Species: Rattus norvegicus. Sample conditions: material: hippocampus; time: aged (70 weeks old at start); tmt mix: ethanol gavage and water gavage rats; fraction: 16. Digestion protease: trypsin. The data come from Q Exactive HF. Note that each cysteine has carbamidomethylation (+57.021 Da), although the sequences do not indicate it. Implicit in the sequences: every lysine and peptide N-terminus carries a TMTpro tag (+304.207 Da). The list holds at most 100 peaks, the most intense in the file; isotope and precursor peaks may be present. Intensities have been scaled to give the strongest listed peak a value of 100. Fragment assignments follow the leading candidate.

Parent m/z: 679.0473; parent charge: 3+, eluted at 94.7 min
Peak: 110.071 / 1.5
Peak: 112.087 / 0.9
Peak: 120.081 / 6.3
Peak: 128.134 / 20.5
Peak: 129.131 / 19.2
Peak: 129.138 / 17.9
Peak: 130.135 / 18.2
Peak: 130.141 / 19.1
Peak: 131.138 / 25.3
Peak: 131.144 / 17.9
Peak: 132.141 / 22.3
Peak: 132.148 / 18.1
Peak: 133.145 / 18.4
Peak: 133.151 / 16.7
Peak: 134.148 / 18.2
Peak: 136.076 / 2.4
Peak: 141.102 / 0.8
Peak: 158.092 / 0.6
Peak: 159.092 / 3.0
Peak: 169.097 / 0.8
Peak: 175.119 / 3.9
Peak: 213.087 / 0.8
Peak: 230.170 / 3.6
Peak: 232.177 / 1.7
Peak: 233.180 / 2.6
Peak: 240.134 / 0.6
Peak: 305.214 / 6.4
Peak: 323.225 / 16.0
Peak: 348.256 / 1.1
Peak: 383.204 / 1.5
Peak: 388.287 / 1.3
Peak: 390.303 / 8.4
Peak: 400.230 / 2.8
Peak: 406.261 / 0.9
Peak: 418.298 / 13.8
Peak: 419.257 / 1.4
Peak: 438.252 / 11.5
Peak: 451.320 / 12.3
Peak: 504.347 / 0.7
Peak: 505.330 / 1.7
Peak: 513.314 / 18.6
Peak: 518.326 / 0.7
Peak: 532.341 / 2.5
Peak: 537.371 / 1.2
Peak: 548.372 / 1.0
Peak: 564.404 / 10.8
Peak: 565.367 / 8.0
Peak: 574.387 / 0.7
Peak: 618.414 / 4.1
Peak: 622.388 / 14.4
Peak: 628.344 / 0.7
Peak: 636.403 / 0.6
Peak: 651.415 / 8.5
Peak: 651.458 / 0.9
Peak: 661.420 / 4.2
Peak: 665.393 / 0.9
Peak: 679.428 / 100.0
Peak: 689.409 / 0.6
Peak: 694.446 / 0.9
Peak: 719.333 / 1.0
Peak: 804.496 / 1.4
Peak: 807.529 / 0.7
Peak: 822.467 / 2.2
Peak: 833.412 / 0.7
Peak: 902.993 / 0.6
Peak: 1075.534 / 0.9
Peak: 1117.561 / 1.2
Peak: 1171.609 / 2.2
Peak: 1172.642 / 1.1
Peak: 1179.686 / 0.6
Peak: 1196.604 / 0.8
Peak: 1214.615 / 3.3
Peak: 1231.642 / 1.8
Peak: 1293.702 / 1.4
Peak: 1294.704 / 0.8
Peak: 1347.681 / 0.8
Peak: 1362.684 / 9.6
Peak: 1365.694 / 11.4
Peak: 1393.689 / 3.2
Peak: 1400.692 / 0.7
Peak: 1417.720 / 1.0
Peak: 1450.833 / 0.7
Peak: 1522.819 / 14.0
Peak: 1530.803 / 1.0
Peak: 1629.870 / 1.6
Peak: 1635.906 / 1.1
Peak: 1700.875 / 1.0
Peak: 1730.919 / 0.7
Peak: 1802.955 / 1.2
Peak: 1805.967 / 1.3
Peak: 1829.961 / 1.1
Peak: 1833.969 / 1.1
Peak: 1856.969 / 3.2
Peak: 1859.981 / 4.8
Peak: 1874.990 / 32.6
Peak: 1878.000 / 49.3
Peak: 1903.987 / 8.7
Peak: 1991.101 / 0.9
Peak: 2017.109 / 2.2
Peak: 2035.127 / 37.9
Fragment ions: no assignments
Sequences that fit: unassigned